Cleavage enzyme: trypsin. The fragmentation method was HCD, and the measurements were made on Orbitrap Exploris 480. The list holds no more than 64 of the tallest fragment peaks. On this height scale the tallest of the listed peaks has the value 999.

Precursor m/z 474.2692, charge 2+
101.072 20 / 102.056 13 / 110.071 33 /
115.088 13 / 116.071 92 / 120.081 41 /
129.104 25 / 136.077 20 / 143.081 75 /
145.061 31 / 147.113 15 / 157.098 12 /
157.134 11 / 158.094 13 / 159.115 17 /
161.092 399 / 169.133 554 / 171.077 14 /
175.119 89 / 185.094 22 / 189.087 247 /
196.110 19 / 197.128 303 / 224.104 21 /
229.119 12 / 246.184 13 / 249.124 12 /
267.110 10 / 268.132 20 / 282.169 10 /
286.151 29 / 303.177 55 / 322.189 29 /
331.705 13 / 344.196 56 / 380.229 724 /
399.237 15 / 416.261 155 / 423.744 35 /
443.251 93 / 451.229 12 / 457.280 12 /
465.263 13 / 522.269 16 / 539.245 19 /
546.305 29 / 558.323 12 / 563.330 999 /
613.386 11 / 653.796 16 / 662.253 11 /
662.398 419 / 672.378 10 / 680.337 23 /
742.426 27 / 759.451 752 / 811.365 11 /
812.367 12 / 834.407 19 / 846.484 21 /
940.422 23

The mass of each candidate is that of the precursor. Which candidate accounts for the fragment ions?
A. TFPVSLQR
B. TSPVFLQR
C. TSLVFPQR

TSPVFLQR, candidate B. How many b and y ions match? 6 for A, 12 for B and 7 for C.

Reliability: 0.99
Ion assignments:
101.072,immonium Q
120.081,immonium F
157.098,int(SP-CO)
158.094,y1-NH3
161.092,a2
169.133,int(PV-CO)
171.077,b2-H2O
175.119,y1
185.094,int(SP)
189.087,b2
197.128,int(PV)
268.132,b3-H2O
282.169,y4 2+
286.151,y2-NH3
303.177,y2
331.705,y5 2+
344.196,int(PVF)
380.229,y6 2+
399.237,y3-NH3
416.261,y3
423.744,y7 2+
457.280,int(PVFL)
465.263,parent-H2O 2+
546.305,y4-NH3
563.330,y4
662.398,y5
742.426,y6-NH3
759.451,y6
846.484,y7
Probably mixed in: IPMHEMSAAEFR (3+, m/z 473.56): y2 322.189, y3 451.229, y4 522.269, y6 680.337, y8 940.422